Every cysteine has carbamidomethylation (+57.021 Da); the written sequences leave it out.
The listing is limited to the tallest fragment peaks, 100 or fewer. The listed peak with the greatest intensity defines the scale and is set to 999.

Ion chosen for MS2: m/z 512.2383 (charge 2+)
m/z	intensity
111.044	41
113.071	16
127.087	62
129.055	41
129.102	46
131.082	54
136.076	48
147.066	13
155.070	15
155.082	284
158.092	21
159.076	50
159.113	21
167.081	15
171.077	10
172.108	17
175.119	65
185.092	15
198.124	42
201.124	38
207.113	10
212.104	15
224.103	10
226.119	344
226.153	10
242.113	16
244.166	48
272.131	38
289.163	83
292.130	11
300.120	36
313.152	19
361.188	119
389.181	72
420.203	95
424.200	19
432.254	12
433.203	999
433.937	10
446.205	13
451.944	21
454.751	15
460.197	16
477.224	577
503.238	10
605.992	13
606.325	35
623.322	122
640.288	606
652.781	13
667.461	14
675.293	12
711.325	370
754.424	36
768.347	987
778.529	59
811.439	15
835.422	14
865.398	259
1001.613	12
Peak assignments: int PG-CO (127.087), a2 (131.082), Y immonium (136.076), int PG (155.082), y1-NH3 (158.092), b2 (159.076), int SP-H2O (167.081), y1 (175.119), int SP (185.092), int SPG-H2O (224.103), int PGA (226.119), int SPG (242.113), y3 (289.163), int GAY (292.130), b4 (313.152), int PGAY (389.181), y4 (420.203), y9++ (433.203), int PGAYG (446.205), y5-NH3 (460.197), y5 (477.224), p-H2O++ (503.238), y6 (640.288), y7 (711.325), y8 (768.347), y9 (865.398)
Peptide call: ASPGAYGMGGR, secure, 99%
PTMs: none | Chemical formula: C42H66N14O14S | Matched intensity: 84% | Bonds covered: 8 of 10 | Organism: Homo sapiens

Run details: The material is from Homo sapiens. Frag. method: HCD.